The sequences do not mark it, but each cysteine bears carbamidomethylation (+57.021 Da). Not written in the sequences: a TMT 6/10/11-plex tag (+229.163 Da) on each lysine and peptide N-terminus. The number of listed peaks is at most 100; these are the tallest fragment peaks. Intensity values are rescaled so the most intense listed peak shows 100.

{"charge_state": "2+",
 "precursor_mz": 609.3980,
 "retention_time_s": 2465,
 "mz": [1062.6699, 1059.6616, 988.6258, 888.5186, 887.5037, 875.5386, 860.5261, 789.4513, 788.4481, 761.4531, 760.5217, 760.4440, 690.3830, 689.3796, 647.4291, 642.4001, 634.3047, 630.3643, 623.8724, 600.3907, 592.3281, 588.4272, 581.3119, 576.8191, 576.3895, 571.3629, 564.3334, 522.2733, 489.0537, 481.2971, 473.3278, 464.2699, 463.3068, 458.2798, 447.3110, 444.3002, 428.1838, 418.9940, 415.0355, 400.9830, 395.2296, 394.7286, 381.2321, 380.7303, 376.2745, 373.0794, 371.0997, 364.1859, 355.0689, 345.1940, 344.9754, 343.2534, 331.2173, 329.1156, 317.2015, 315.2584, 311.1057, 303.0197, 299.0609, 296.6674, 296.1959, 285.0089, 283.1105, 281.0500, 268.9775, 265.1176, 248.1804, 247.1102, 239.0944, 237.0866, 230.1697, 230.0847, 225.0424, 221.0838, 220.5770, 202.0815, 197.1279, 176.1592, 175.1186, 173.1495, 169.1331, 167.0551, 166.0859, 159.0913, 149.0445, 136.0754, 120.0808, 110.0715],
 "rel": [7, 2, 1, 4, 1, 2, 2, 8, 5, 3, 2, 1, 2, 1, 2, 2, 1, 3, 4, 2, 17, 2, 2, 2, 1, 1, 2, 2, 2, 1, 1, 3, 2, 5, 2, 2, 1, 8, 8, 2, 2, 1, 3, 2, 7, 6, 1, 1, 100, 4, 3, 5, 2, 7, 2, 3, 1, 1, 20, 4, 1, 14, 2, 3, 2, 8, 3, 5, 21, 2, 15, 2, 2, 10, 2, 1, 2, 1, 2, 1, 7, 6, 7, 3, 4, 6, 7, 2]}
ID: LVEAISK
Confidence: strong, 90%
Elemental formula: C50[13C]8H102N10[15N]2O15
Precursor error: +1.5 ppm
Explained intensity: 10%
Species: Oceanidesulfovibrio marinus
Neutral mass: 1216.781 Da
Ion assignments: 376.2745 -> y1, 463.3068 -> y2, 576.3895 -> y3, 647.4291 -> y4, 875.5386 -> y6, 343.2534 -> b1, 571.3629 -> b3, 642.4001 -> b4, 315.2584 -> a1, 600.3907 -> parent-18(2+), 230.1697 -> whole tag

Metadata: The sample derives from Oceanidesulfovibrio marinus. Conditions of this sample: run type: fraction series; strain: CS1; material: cells. Proteins were cut into peptides with trypsin. Precursors were fragmented using HCD; instrument: Q Exactive Plus.